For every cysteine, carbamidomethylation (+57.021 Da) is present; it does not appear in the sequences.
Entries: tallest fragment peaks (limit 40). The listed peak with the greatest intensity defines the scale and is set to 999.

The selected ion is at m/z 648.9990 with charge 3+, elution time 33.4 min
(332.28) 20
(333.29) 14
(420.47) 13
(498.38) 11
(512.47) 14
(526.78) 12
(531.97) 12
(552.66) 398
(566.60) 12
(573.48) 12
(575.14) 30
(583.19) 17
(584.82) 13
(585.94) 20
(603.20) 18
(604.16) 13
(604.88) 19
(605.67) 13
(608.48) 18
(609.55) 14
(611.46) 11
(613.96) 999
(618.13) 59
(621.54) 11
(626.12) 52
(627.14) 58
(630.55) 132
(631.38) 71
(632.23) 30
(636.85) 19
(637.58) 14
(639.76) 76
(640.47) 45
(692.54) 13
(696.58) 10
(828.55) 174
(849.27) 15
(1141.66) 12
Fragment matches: nothing assigned
Likeliest peptide: unidentified
Neutral mass: 1943.975 Da

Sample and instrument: Origin (species): Staphylococcus aureus subsp. aureus str. Newman. The protease used was trypsin. Fragmentation used: CID. The fragment scans are low resolution (about ±0.5 m/z).